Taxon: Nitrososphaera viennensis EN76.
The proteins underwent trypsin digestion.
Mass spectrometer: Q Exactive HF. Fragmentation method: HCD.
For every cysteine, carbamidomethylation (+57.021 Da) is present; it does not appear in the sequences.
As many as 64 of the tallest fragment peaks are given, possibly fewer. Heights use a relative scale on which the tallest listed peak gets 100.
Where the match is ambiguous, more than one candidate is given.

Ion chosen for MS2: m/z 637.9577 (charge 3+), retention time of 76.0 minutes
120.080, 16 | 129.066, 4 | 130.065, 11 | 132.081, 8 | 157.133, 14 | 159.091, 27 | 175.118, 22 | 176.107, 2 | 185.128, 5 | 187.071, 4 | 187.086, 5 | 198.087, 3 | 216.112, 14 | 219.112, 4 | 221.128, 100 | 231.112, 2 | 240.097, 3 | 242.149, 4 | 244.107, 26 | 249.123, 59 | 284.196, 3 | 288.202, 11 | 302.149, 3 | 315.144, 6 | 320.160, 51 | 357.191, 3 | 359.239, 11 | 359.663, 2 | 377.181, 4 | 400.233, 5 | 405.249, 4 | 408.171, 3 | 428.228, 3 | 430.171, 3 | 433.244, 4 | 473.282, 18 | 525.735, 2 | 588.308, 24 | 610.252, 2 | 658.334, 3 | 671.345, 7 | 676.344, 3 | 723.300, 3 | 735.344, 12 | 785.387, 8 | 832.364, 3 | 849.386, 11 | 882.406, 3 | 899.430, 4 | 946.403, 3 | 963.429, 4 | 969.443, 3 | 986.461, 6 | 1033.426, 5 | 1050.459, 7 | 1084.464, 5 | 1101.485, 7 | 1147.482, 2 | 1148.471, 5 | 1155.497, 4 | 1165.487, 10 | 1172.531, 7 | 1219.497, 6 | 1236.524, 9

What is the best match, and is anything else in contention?
TFAIGWADSNNM[Oxidation]DNALR
Estimated confidence: 0.99

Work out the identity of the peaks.
Imm-F 120.080
int. AI-CO 157.133
Imm-W 159.091
y1 175.118
int. AI 185.128
int. AD 187.071
int. GW-CO 216.112
int. FA 219.112
a2 221.128
b2-H2O 231.112
int. AIG 242.149
int. GW 244.107
b2 249.123
y2 288.202
b3-H2O 302.149
int. GWA 315.144
b3 320.160
int. IGW 357.191
y3 359.239
y6-NH3++ 359.663
a4 405.249
int. AIGW 428.228
int. GWAD 430.171
b4 433.244
y4 473.282
y9++ 525.735
y5 588.308
y11-NH3++ 610.252
b6-H2O 658.334
y6-CH4SO 671.345
b6 676.344
y6 735.344
y7-CH4SO 785.387
y7 849.386
y8-CH4SO 899.430
y8-NH3 946.403
y8 963.429
y9-CH4SO 986.461
y9-NH3 1033.426
y9 1050.459
y10-CH4SO 1101.485
y10-H2O 1147.482
y10-NH3 1148.471
y10 1165.487
y11-CH4SO 1172.531
y11-NH3 1219.497
y11 1236.524